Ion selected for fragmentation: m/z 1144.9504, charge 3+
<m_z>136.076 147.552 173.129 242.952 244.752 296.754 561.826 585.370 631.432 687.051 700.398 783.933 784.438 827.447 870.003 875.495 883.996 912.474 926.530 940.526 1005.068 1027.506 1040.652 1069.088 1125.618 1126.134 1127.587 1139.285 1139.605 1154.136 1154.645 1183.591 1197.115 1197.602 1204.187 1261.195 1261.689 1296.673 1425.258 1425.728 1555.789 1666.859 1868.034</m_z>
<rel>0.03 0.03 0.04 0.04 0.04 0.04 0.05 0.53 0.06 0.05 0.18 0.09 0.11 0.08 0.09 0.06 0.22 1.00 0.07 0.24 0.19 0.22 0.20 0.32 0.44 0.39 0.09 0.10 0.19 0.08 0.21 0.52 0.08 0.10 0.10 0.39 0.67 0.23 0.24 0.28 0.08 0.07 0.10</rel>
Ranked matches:
#1 N[Deamidated]LVKLLETKPEYHSLLQELGVDPDDLPVTR	0.90
Modified residues: deamidation on N1
Formula: C154H250N38O50
Precursor error: +3.1 ppm
Matched intensity: 75%
Bond coverage: 13 of 29
From protein: KICSTOR complex protein ITFG2 (ITFG2, Q969R8)
Position in protein: 393-422
Taxon: Homo sapiens
Precursor neutral mass: 3431.829 Da
Order taken from the database: N1-K9, P10-H13, P23-D24, L26-R30
Explained peaks: y8 (912.474), b22++ isotope (1261.689), y5 (585.370), y11 (1183.591), b19++ (1125.618), b22++ (1261.195), b18++ (1069.088), y13 (1425.728), b16++ (940.526), y12 (1296.673), b15++ (883.996), y9 (1027.506), b20++ isotope (1154.645), b9 (1040.652), y6 (700.398), b13++ isotope (784.438), prec-NH3+++ (1139.285), b13++ (783.933), y21++ (1197.115), b14++ (827.447), b20++ (1154.136), y15 (1666.859), imm. Y (136.076)

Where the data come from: The sample originates from Homo sapiens. Fragmentation by HCD.